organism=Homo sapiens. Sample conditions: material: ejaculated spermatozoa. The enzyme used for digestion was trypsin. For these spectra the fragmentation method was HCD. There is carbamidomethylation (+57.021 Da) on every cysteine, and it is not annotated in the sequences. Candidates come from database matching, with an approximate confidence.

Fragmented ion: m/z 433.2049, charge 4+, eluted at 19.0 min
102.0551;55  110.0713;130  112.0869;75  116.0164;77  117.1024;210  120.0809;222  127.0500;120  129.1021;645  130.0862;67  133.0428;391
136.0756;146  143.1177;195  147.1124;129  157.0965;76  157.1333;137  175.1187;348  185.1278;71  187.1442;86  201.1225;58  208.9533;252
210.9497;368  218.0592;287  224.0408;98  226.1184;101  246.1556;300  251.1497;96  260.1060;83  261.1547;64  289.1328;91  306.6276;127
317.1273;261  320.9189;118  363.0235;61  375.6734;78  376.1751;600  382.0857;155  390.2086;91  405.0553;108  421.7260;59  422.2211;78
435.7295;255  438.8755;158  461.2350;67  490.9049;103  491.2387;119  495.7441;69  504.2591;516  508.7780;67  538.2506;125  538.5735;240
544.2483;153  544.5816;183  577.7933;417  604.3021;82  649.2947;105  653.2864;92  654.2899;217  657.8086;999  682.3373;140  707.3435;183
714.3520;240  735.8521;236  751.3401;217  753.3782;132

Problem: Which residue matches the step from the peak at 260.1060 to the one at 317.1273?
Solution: It works out to 57.0213, which fits glycine (G) (residue mass 57.0215).

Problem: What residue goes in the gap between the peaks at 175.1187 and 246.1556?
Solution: Observed 71.0369, residue mass 71.0371, matched to alanine (A).

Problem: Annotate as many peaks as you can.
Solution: imm. E = 102.0551, imm. H = 110.0713, imm. R-NH3 = 112.0869, imm. F = 120.0809, GV-CO internal = 129.1021, imm. C(cam) = 133.0428, GV internal = 157.0965, y1 = 175.1187, CG internal = 218.0592, PQ internal = 226.1184, y2 = 246.1556, b2 = 260.1060, a3 = 289.1328, b3 = 317.1273, y7²⁺ = 435.7295, y10³⁺ = 438.8755, y12³⁺ = 490.9049, y12³⁺ iso1 = 491.2387, y8-NH3²⁺ = 495.7441, y8²⁺ = 504.2591, y13³⁺ = 544.2483, y13³⁺ iso1 = 544.5816, y9²⁺ = 577.7933, y10-NH3²⁺ = 649.2947, y10²⁺ = 657.8086, y11²⁺ = 707.3435, y6 = 714.3520, y12²⁺ = 735.8521

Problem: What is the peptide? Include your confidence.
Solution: VCGVCFHRPQNEAR
Confidence: near certain
Other candidates: none close

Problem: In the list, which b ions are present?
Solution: b2 and b3.

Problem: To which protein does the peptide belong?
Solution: Spermatogenesis-associated protein 31D3 (SPATA31D3, P0C874), residues 598 to 611 (not unique: other genes encoding it, 1).